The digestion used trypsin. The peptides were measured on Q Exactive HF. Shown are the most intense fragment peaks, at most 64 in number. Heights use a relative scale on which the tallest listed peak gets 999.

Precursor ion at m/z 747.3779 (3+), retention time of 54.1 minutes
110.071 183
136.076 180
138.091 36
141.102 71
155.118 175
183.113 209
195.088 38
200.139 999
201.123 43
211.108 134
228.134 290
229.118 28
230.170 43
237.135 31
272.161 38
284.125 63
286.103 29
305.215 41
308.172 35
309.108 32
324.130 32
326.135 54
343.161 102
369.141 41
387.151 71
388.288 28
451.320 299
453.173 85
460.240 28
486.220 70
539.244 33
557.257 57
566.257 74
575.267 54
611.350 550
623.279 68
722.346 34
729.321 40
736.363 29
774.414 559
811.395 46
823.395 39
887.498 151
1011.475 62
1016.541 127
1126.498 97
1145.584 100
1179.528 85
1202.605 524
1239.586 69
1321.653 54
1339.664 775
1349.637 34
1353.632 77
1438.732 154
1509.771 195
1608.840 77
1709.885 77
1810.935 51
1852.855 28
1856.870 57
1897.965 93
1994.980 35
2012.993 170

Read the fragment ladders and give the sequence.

At charge 3+, a precursor m/z of 747.3779 gives a neutral mass of 2239.112 Da.

Reading from the C-terminal end, the y series starts at water plus a proton (19.018):
y1 451.320: +432.302 = K(+304.21)
y2 611.350: +160.030 = C(+57.02)
y3 774.414: +163.064 = Y
y4 887.498: +113.084 = L/I
y5 1016.541: +129.043 = E
y6 1145.584: +129.043 = E
y7 1202.605: +57.021 = G
y8 1339.664: +137.059 = H
y9 1438.732: +99.068 = V
y10 1509.771: +71.039 = A
y11 1608.840: +99.069 = V
y12 1709.885: +101.045 = T
y13 1810.935: +101.050 = T
y14 1897.965: +87.030 = S
y15 2012.993: +115.028 = D
From: last y ion; to: whole peptide (MH+); difference: 227.13 = a gap, perhaps A + R, or L/I + N, or Q + V

b ladder as read from the N-terminus, with a proton (1.007) as the base:
b2 228.134: +227.127 = a gap, perhaps A + R, or L/I + N, or Q + V
b3 343.161: +115.027 = D
b? 1353.632: +1010.471 = a gap (residues unknown)

What the steps support is [227.127 Da]DSTTVAVHGEELYC(cam)K(tmtpro); they leave the rest open. Any L could be I.

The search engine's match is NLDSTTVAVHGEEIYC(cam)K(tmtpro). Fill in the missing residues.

227.127: NL, 227.127 by calculation
Peptide mass: 2239.112 Da (calculated).

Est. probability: 99%
Fragment assignments:
m/z 110.07: imm H
m/z 136.08: imm Y
m/z 183.11: internal TV-H2O
m/z 195.09: internal HG
m/z 200.14: a2+
m/z 201.12: internal TV
m/z 211.11: b2-NH3+
m/z 228.13: b2+
m/z 229.12: internal LD
m/z 237.14: internal VH
m/z 272.16: internal TVA
m/z 305.22: tag ion
m/z 308.17: internal AVH
m/z 324.13: internal HGE
m/z 326.14: b3-NH3+
m/z 343.16: b3+
m/z 451.32: y1+
m/z 453.17: internal HGEE
m/z 611.35: y2+
m/z 774.41: y3+
m/z 887.50: y4+
m/z 1016.54: y5+
m/z 1145.58: y6+
m/z 1202.61: y7+
m/z 1321.65: y8-H2O+
m/z 1339.66: y8+
m/z 1353.63: b13+
m/z 1438.73: y9+
m/z 1509.77: y10+
m/z 1608.84: y11+
m/z 1709.89: y12+
m/z 1810.94: y13+
m/z 1897.97: y14+
m/z 1994.98: y15-H2O+
m/z 2012.99: y15+